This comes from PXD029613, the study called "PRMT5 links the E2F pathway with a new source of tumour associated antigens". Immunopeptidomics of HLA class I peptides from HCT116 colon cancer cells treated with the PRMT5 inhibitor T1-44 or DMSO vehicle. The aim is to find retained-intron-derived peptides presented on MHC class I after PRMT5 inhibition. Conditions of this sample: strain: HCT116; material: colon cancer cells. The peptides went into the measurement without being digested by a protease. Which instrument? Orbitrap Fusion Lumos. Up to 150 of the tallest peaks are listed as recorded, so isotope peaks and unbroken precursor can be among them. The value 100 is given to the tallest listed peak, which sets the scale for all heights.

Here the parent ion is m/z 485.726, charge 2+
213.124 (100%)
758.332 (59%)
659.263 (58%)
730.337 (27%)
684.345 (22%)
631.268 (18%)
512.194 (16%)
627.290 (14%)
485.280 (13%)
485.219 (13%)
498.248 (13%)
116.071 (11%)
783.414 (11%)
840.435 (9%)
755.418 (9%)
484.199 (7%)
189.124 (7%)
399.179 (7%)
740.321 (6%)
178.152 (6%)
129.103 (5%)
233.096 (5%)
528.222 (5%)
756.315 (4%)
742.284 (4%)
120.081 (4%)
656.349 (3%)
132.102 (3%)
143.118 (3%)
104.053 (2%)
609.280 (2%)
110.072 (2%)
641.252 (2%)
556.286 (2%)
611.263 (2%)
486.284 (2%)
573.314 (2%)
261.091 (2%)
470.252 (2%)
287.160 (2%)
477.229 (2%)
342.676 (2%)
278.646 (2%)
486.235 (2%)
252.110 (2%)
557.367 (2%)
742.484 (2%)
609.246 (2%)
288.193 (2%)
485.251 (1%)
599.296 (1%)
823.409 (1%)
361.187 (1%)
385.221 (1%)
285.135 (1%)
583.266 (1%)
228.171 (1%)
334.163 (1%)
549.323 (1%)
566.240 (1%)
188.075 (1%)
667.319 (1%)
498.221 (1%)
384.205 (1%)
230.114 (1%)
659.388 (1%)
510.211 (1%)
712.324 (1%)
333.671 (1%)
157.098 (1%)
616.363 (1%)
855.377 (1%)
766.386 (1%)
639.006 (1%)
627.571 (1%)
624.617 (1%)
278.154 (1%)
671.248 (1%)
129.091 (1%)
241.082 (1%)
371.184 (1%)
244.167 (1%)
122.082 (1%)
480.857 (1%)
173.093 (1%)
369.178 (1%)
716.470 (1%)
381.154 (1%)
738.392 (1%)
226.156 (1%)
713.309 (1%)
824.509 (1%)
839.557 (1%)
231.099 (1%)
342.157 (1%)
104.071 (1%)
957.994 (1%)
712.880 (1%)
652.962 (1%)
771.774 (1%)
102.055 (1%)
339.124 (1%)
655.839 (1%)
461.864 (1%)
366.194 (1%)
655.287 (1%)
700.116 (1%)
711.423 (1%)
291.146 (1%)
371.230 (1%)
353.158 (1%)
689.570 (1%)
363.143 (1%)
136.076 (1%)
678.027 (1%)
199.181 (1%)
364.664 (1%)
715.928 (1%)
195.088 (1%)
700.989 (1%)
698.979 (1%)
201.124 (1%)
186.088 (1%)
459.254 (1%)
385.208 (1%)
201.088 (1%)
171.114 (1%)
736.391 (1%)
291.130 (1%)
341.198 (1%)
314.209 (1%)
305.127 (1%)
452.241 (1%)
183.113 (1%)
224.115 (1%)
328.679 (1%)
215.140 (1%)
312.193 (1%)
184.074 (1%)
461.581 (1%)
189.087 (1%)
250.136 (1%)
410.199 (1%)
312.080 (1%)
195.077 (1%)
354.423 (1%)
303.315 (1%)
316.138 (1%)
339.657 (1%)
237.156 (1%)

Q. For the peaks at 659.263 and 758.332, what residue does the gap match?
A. Delta = 99.069; match: valine (V) (residue mass 99.068).

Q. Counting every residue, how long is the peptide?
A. 9 amino acid residues.

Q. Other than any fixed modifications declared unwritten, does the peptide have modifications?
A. No, nothing to report.

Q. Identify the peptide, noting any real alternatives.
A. {"MEGGHFVPP": "95%"}

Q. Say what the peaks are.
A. y1 (116.071), y2 (213.124), y3 (312.193), b2 (261.091), b5 (512.194), b6 (659.263), b7 (758.332), b8 (855.377), b6-H2O (641.252), b7-H2O (740.321), a2 (233.096), a5 (484.199), a6 (631.268), a7 (730.337), int(GH) (195.088), int(GGH) (252.110), int(HF) (285.135), int(GHF) (342.157), int(EGGH) (381.154), int(HFV) (384.205), int(GGHF) (399.179), immonium E (102.055), immonium M (104.053), immonium H (110.072), immonium F (120.081), int(HFV) isotope (385.208)

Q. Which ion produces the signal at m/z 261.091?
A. That peak, m/z 261.091, is b2: the first 2 residues (ME), charge 1+.

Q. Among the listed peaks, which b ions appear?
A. b2, b5, b6, b7 and b8.

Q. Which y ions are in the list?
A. y1, y2 and y3.